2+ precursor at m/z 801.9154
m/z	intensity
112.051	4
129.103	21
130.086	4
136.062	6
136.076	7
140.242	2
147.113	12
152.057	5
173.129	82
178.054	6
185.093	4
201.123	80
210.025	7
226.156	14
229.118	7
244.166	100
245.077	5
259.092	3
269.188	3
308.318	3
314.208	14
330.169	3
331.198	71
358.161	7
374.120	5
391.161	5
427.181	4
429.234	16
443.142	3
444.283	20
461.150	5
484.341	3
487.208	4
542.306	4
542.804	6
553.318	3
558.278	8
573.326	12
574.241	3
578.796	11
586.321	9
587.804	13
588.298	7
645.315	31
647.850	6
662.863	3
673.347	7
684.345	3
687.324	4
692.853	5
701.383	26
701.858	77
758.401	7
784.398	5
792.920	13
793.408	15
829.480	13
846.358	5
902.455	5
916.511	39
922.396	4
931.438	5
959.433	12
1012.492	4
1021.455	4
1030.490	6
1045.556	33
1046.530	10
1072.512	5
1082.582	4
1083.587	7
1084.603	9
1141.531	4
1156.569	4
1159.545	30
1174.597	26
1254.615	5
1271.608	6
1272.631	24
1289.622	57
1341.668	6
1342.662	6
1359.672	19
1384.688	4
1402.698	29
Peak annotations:
- y1-H2O+, 129.10
- y1-NH3+, 130.09
- y1+, 147.11
- a2+, 173.13
- internal SP, 185.09
- b2+, 201.12
- y2-H2O+, 226.16
- internal LD, 229.12
- y2+, 244.17
- internal DE, 245.08
- internal EE, 259.09
- b3+, 314.21
- internal EIS, 330.17
- y3+, 331.20
- internal LDE, 358.16
- internal DEE, 374.12
- b4+, 429.23
- y4+, 444.28
- internal DEES, 461.15
- b5+, 558.28
- y5+, 573.33
- y10-H2O++, 578.80
- y10++, 587.80
- y11++, 645.32
- b6+, 687.32
- y12-H2O++, 692.85
- y6+, 701.38
- y12++, 701.86
- y13++, 758.40
- parent-NH3++, 793.41
- y7+, 829.48
- b8+, 902.46
- y8+, 916.51
- b9-H2O+, 1012.49
- y9+, 1045.56
- b10-H2O+, 1141.53
- b10+, 1159.55
- y10+, 1174.60
- b11-H2O+, 1254.62
- y11-H2O+, 1271.61
- b11+, 1272.63
- y11+, 1289.62
- b12+, 1359.67
- y12-H2O+, 1384.69
- y12+, 1402.70
Putative peptide: SLLDEESKQEISPK
Match confidence: very strong, 99%
Molecular formula: C68H115N17O27 | Calculated mass: 1601.8148 Da | Protein match: ATP-dependent protease ATPase subunit HslU (hslU, P63796) | Location: 42-55 | Species: Staphylococcus aureus

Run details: Origin (species): Staphylococcus aureus. The protein sample was treated with trypsin for digestion.